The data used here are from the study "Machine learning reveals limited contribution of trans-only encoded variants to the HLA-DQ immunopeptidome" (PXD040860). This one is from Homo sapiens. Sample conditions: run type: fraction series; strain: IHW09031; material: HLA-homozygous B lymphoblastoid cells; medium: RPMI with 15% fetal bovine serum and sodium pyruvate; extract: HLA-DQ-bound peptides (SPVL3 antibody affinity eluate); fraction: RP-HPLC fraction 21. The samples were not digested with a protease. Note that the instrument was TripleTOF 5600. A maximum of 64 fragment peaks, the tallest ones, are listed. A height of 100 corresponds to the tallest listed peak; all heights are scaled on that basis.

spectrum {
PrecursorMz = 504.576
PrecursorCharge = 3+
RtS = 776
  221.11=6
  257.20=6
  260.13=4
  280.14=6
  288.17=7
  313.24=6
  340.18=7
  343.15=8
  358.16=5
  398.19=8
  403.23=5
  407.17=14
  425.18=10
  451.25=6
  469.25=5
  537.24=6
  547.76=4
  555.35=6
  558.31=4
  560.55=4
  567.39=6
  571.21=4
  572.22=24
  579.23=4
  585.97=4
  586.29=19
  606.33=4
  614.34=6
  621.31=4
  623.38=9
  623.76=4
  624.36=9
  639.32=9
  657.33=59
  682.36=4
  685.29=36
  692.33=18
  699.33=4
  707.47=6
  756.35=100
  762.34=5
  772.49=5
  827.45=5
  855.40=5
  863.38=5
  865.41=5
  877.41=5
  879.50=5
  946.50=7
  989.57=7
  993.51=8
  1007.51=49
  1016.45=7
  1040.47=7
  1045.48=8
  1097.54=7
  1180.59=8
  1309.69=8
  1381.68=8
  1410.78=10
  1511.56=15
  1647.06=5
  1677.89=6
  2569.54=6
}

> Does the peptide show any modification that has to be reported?
Yes, this peptide has oxidation on M10.

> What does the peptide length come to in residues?
It contains 14 residues.

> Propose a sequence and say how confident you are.
1. KNDLDAVALM(ox)HPDG | high, 99%

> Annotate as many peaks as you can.
425.18	y4+
572.22	y5+
685.29	y6+
343.15	y6++
756.35	y7+
855.40	y8+
692.33	y13++
358.16	b3+
586.29	b5+
657.33	b6+
827.45	b8+
407.17	y4-H2O+
639.32	b6-H2O+
398.19	internal LM(ox)H

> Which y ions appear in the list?
y4, y5, y6, y7, y8 and y13.

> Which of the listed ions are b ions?
b3, b5, b6 and b8.

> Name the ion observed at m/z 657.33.
The ion observed at m/z 657.33 is b6+. It represents the first 6 residues (KNDLDA), charge 1+.

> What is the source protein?
Lysosomal acid glucosylceramidase (GBA1, P04062), residues 480 to 493.